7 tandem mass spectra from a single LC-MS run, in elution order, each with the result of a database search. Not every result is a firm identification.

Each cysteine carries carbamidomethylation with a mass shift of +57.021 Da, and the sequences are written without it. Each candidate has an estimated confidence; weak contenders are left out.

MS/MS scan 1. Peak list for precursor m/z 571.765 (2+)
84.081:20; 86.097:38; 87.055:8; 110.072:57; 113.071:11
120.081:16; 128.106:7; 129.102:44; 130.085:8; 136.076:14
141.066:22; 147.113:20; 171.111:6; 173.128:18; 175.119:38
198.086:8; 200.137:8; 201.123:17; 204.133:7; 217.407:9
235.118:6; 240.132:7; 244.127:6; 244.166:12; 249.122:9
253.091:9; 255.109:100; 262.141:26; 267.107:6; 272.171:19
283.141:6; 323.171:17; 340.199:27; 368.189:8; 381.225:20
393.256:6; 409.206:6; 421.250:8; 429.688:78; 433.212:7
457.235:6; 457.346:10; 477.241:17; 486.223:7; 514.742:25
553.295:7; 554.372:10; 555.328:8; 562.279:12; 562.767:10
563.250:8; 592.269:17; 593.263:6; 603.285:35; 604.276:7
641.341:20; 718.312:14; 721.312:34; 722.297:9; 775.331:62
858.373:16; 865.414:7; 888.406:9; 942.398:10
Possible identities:
1. (+26.02)-GGNIGDGGGAADR - 85%
Protein match: Transitional endoplasmic reticulum ATPase (Vcp, Q01853)
Annotation:
84.081:20 unassigned; 86.097:38 imm(L/I); 87.055:8 imm(N); 110.072:57 unassigned; 113.071:11 a2
120.081:16 unassigned; 128.106:7 unassigned; 129.102:44 unassigned; 130.085:8 unassigned; 136.076:14 unassigned
141.066:22 b2; 147.113:20 unassigned; 171.111:6 unassigned; 173.128:18 unassigned; 175.119:38 y1
198.086:8 unassigned; 200.137:8 unassigned; 201.123:17 unassigned; 204.133:7 unassigned; 217.407:9 unassigned
235.118:6 unassigned; 240.132:7 unassigned; 244.127:6 unassigned; 244.166:12 unassigned; 249.122:9 unassigned
253.091:9 unassigned; 255.109:100 b3; 262.141:26 unassigned; 267.107:6 unassigned; 272.171:19 unassigned
283.141:6 unassigned; 323.171:17 unassigned; 340.199:27 a4; 368.189:8 b4; 381.225:20 unassigned
393.256:6 unassigned; 409.206:6 unassigned; 421.250:8 unassigned; 429.688:78 unassigned; 433.212:7 unassigned
457.235:6 unassigned; 457.346:10 unassigned; 477.241:17 unassigned; 486.223:7 unassigned; 514.742:25 unassigned
553.295:7 unassigned; 554.372:10 unassigned; 555.328:8 unassigned; 562.279:12 unassigned; 562.767:10 unassigned
563.250:8 prec-NH3^2+; 592.269:17 unassigned; 593.263:6 unassigned; 603.285:35 y7; 604.276:7 unassigned
641.341:20 unassigned; 718.312:14 y8; 721.312:34 unassigned; 722.297:9 unassigned; 775.331:62 y9
858.373:16 unassigned; 865.414:7 unassigned; 888.406:9 unassigned; 942.398:10 unassigned

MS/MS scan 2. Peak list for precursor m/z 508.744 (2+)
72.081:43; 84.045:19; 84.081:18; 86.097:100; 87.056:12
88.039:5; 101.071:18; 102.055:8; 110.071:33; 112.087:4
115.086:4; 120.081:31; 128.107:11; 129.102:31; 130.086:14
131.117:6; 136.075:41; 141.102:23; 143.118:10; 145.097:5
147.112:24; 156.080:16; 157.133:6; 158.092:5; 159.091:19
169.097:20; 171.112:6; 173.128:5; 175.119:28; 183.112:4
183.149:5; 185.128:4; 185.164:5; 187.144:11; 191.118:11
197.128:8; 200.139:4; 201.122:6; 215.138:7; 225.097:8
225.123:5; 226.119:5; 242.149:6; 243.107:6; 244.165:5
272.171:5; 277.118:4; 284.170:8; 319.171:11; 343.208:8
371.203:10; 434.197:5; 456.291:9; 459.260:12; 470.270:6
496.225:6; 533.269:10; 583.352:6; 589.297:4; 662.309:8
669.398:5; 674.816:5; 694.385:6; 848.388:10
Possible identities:
1. (+26.02)-AAWEVDSGR - 80%
Annotation:
72.081:43 imm(V); 84.045:19 imm(E-H2O); 84.081:18 unassigned; 86.097:100 unassigned; 87.056:12 unassigned
88.039:5 imm(D); 101.071:18 unassigned; 102.055:8 imm(E); 110.071:33 unassigned; 112.087:4 imm(R-NH3)
115.086:4 unassigned; 120.081:31 unassigned; 128.107:11 unassigned; 129.102:31 unassigned; 130.086:14 unassigned
131.117:6 unassigned; 136.075:41 unassigned; 141.102:23 a2; 143.118:10 unassigned; 145.097:5 unassigned
147.112:24 unassigned; 156.080:16 unassigned; 157.133:6 unassigned; 158.092:5 y1-NH3; 159.091:19 imm(W)
169.097:20 b2; 171.112:6 unassigned; 173.128:5 unassigned; 175.119:28 y1; 183.112:4 unassigned
183.149:5 unassigned; 185.128:4 unassigned; 185.164:5 unassigned; 187.144:11 unassigned; 191.118:11 unassigned
197.128:8 unassigned; 200.139:4 unassigned; 201.122:6 unassigned; 215.138:7 unassigned; 225.097:8 unassigned
225.123:5 unassigned; 226.119:5 unassigned; 242.149:6 unassigned; 243.107:6 unassigned; 244.165:5 unassigned
272.171:5 unassigned; 277.118:4 unassigned; 284.170:8 unassigned; 319.171:11 y3; 343.208:8 unassigned
371.203:10 unassigned; 434.197:5 y4; 456.291:9 unassigned; 459.260:12 unassigned; 470.270:6 unassigned
496.225:6 unassigned; 533.269:10 y5; 583.352:6 unassigned; 589.297:4 unassigned; 662.309:8 y6
669.398:5 unassigned; 674.816:5 unassigned; 694.385:6 unassigned; 848.388:10 y7

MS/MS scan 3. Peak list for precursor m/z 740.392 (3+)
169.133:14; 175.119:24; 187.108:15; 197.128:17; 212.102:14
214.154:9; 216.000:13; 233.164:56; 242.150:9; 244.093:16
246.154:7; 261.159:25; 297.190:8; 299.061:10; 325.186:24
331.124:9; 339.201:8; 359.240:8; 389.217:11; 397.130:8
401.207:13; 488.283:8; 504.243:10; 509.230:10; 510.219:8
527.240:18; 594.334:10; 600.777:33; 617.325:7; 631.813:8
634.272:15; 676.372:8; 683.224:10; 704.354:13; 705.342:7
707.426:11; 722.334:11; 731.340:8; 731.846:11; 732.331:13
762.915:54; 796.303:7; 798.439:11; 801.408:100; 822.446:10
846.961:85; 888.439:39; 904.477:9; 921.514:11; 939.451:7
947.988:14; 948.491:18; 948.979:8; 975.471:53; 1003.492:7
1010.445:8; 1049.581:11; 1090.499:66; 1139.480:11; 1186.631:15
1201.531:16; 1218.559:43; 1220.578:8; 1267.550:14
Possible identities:
1. (+26.02)-LGQSDPAPLQHQVDIYQKR - 80%
Annotation:
169.133:14 a2; 175.119:24 y1; 187.108:15 unassigned; 197.128:17 b2; 212.102:14 unassigned
214.154:9 unassigned; 216.000:13 unassigned; 233.164:56 unassigned; 242.150:9 unassigned; 244.093:16 unassigned
246.154:7 unassigned; 261.159:25 unassigned; 297.190:8 a3; 299.061:10 unassigned; 325.186:24 b3
331.124:9 internal QSD; 339.201:8 internal PLQ; 359.240:8 unassigned; 389.217:11 unassigned; 397.130:8 unassigned
401.207:13 unassigned; 488.283:8 unassigned; 504.243:10 unassigned; 509.230:10 b5-H2O; 510.219:8 b5-NH3
527.240:18 b5; 594.334:10 y4; 600.777:33 unassigned; 617.325:7 unassigned; 631.813:8 unassigned
634.272:15 unassigned; 676.372:8 unassigned; 683.224:10 unassigned; 704.354:13 unassigned; 705.342:7 unassigned
707.426:11 y5; 722.334:11 unassigned; 731.340:8 unassigned; 731.846:11 unassigned; 732.331:13 unassigned
762.915:54 y12^2+; 796.303:7 unassigned; 798.439:11 y13^2+; 801.408:100 unassigned; 822.446:10 y6
846.961:85 y14^2+; 888.439:39 b9-NH3; 904.477:9 y15^2+; 921.514:11 y7; 939.451:7 unassigned
947.988:14 y16^2+; 948.491:18 y16^2+ 13C; 948.979:8 unassigned; 975.471:53 unassigned; 1003.492:7 unassigned
1010.445:8 unassigned; 1049.581:11 y8; 1090.499:66 unassigned; 1139.480:11 unassigned; 1186.631:15 y9
1201.531:16 unassigned; 1218.559:43 unassigned; 1220.578:8 unassigned; 1267.550:14 unassigned

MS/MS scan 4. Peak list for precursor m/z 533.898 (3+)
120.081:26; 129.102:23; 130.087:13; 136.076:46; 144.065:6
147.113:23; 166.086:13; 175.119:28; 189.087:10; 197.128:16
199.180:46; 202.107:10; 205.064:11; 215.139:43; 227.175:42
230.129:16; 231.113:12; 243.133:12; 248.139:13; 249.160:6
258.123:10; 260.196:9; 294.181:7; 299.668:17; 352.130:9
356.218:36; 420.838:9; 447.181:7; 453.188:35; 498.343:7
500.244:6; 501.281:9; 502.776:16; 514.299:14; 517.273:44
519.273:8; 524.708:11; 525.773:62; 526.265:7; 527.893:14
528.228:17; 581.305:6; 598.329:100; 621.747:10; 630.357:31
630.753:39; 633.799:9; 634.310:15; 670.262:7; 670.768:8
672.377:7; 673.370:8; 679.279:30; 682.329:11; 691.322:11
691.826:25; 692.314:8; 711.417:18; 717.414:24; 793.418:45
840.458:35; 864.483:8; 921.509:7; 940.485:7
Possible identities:
1. ELPPDQAEYCIAR, carrying a calcium ion in place of two protons (+37.947 Da) at an undetermined site - 90%
Annotation:
120.081:26 unassigned; 129.102:23 unassigned; 130.087:13 unassigned; 136.076:46 imm(Y); 144.065:6 unassigned
147.113:23 unassigned; 166.086:13 unassigned; 175.119:28 y1; 189.087:10 unassigned; 197.128:16 unassigned
199.180:46 unassigned; 202.107:10 unassigned; 205.064:11 unassigned; 215.139:43 a2; 227.175:42 unassigned
230.129:16 unassigned; 231.113:12 unassigned; 243.133:12 b2; 248.139:13 unassigned; 249.160:6 unassigned
258.123:10 unassigned; 260.196:9 unassigned; 294.181:7 unassigned; 299.668:17 unassigned; 352.130:9 unassigned
356.218:36 unassigned; 420.838:9 y10^3+; 447.181:7 unassigned; 453.188:35 y11^3+; 498.343:7 unassigned
500.244:6 unassigned; 501.281:9 unassigned; 502.776:16 unassigned; 514.299:14 unassigned; 517.273:44 unassigned
519.273:8 y4; 524.708:11 y8^2+; 525.773:62 unassigned; 526.265:7 unassigned; 527.893:14 prec-H2O^3+
528.228:17 prec-NH3^3+; 581.305:6 unassigned; 598.329:100 unassigned; 621.747:10 y10-H2O^2+; 630.357:31 unassigned
630.753:39 y10^2+; 633.799:9 unassigned; 634.310:15 unassigned; 670.262:7 unassigned; 670.768:8 y11-NH3^2+
672.377:7 unassigned; 673.370:8 unassigned; 679.279:30 y11^2+; 682.329:11 y5; 691.322:11 unassigned
691.826:25 unassigned; 692.314:8 unassigned; 711.417:18 unassigned; 717.414:24 unassigned; 793.418:45 unassigned
840.458:35 unassigned; 864.483:8 unassigned; 921.509:7 unassigned; 940.485:7 unassigned

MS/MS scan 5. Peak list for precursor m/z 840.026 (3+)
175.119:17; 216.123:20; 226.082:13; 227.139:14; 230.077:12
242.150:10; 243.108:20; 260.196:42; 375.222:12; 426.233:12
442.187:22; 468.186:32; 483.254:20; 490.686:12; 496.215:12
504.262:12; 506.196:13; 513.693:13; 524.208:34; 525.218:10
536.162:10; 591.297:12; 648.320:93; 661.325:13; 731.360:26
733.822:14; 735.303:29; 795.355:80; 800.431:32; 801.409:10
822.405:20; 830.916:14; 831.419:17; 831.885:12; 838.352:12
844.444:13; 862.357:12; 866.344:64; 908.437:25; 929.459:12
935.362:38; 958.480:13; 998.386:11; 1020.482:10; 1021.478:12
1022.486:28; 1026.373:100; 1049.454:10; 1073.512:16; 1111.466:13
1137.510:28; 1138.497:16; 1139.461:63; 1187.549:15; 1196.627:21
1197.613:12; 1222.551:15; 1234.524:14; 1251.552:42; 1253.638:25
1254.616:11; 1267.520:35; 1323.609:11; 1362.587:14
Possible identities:
1. (+26.02)-DGTSHPNMCLQNDNLM(+15.99)GSEDLK - 65%
Annotation:
175.119:17 unassigned; 216.123:20 unassigned; 226.082:13 unassigned; 227.139:14 unassigned; 230.077:12 internal ND
242.150:10 internal LQ; 243.108:20 internal QN; 260.196:42 y2; 375.222:12 y3; 426.233:12 unassigned
442.187:22 unassigned; 468.186:32 unassigned; 483.254:20 unassigned; 490.686:12 unassigned; 496.215:12 a5
504.262:12 y4; 506.196:13 b5-H2O; 513.693:13 b9^2+; 524.208:34 b5; 525.218:10 unassigned
536.162:10 unassigned; 591.297:12 y5; 648.320:93 y6; 661.325:13 unassigned; 731.360:26 y7-CH4SO
733.822:14 unassigned; 735.303:29 b7; 795.355:80 y7; 800.431:32 unassigned; 801.409:10 unassigned
822.405:20 unassigned; 830.916:14 unassigned; 831.419:17 unassigned; 831.885:12 unassigned; 838.352:12 a8
844.444:13 y8-CH4SO; 862.357:12 b15^2+; 866.344:64 b8; 908.437:25 y8; 929.459:12 unassigned
935.362:38 unassigned; 958.480:13 y9-CH4SO; 998.386:11 a9; 1020.482:10 unassigned; 1021.478:12 unassigned
1022.486:28 y9; 1026.373:100 b9; 1049.454:10 unassigned; 1073.512:16 y10-CH4SO; 1111.466:13 a10
1137.510:28 y10; 1138.497:16 unassigned; 1139.461:63 b10; 1187.549:15 y11-CH4SO; 1196.627:21 unassigned
1197.613:12 unassigned; 1222.551:15 unassigned; 1234.524:14 y11-NH3; 1251.552:42 y11; 1253.638:25 unassigned
1254.616:11 unassigned; 1267.520:35 b11; 1323.609:11 unassigned; 1362.587:14 y12-NH3

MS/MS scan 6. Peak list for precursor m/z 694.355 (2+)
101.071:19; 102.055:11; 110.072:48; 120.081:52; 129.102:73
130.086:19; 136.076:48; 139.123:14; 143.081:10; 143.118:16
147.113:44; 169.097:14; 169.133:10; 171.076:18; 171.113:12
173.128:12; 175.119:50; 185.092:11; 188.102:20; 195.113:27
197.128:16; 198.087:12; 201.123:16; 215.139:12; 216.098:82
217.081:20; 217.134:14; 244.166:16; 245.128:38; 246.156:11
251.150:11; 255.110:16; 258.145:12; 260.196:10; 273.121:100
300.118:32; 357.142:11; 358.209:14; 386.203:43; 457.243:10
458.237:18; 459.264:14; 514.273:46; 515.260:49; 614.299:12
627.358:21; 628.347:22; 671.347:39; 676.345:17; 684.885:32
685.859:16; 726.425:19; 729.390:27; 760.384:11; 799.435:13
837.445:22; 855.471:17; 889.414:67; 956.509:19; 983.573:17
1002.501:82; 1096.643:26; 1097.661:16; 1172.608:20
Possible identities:
1. NTGIICTIGPAS(+27.99)R - 85%
Protein match: Pyruvate kinase PKM (Pkm, P52480)
Annotation:
101.071:19 unassigned; 102.055:11 unassigned; 110.072:48 unassigned; 120.081:52 unassigned; 129.102:73 unassigned
130.086:19 unassigned; 136.076:48 unassigned; 139.123:14 unassigned; 143.081:10 unassigned; 143.118:16 unassigned
147.113:44 unassigned; 169.097:14 unassigned; 169.133:10 unassigned; 171.076:18 unassigned; 171.113:12 unassigned
173.128:12 unassigned; 175.119:50 y1; 185.092:11 unassigned; 188.102:20 a2; 195.113:27 unassigned
197.128:16 unassigned; 198.087:12 b2-H2O; 201.123:16 unassigned; 215.139:12 unassigned; 216.098:82 b2
217.081:20 unassigned; 217.134:14 unassigned; 244.166:16 unassigned; 245.128:38 a3; 246.156:11 unassigned
251.150:11 unassigned; 255.110:16 b3-H2O; 258.145:12 unassigned; 260.196:10 unassigned; 273.121:100 b3
300.118:32 unassigned; 357.142:11 unassigned; 358.209:14 a4; 386.203:43 b4; 457.243:10 unassigned
458.237:18 y4; 459.264:14 unassigned; 514.273:46 unassigned; 515.260:49 y5; 614.299:12 unassigned
627.358:21 unassigned; 628.347:22 y6; 671.347:39 unassigned; 676.345:17 unassigned; 684.885:32 unassigned
685.859:16 unassigned; 726.425:19 unassigned; 729.390:27 y7; 760.384:11 unassigned; 799.435:13 unassigned
837.445:22 unassigned; 855.471:17 unassigned; 889.414:67 y8; 956.509:19 unassigned; 983.573:17 unassigned
1002.501:82 y9; 1096.643:26 unassigned; 1097.661:16 unassigned; 1172.608:20 y11

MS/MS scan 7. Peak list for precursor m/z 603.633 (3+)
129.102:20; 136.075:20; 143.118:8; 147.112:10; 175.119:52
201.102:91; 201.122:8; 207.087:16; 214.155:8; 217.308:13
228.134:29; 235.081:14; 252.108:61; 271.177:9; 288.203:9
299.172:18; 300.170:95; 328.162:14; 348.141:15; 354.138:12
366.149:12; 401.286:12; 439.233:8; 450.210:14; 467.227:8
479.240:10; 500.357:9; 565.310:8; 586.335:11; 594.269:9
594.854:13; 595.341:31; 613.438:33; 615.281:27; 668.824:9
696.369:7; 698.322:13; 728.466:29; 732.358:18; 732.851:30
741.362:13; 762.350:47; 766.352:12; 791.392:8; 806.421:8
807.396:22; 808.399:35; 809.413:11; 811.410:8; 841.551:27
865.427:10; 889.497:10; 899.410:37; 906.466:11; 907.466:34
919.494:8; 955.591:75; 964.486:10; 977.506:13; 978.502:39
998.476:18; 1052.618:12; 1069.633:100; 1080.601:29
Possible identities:
1. (+42.01)-WVQQNIVHFGGNPDR - 85%
Protein match: Pyrethroid hydrolase Ces2e (Ces2e, Q8BK48)
Annotation:
129.102:20 unassigned; 136.075:20 unassigned; 143.118:8 unassigned; 147.112:10 unassigned; 175.119:52 y1
201.102:91 a1; 201.122:8 unassigned; 207.087:16 unassigned; 214.155:8 unassigned; 217.308:13 unassigned
228.134:29 unassigned; 235.081:14 unassigned; 252.108:61 unassigned; 271.177:9 unassigned; 288.203:9 unassigned
299.172:18 unassigned; 300.170:95 a2; 328.162:14 b2; 348.141:15 unassigned; 354.138:12 unassigned
366.149:12 unassigned; 401.286:12 unassigned; 439.233:8 unassigned; 450.210:14 y8^2+; 467.227:8 unassigned
479.240:10 unassigned; 500.357:9 unassigned; 565.310:8 unassigned; 586.335:11 unassigned; 594.269:9 unassigned
594.854:13 unassigned; 595.341:31 unassigned; 613.438:33 unassigned; 615.281:27 y6; 668.824:9 y12-NH3^2+
696.369:7 unassigned; 698.322:13 b5; 728.466:29 unassigned; 732.358:18 y13-H2O^2+; 732.851:30 y13-NH3^2+
741.362:13 y13^2+; 762.350:47 y7; 766.352:12 unassigned; 791.392:8 unassigned; 806.421:8 unassigned
807.396:22 unassigned; 808.399:35 unassigned; 809.413:11 unassigned; 811.410:8 b6; 841.551:27 unassigned
865.427:10 unassigned; 889.497:10 unassigned; 899.410:37 y8; 906.466:11 unassigned; 907.466:34 unassigned
919.494:8 unassigned; 955.591:75 unassigned; 964.486:10 unassigned; 977.506:13 unassigned; 978.502:39 unassigned
998.476:18 y9; 1052.618:12 unassigned; 1069.633:100 unassigned; 1080.601:29 unassigned

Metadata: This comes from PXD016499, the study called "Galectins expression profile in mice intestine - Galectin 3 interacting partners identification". Organism: Mus musculus. Experimental condition: strain: C57BL/6; material: jejunum enterocytes. Protein cleavage by trypsin. Fragmented using HCD.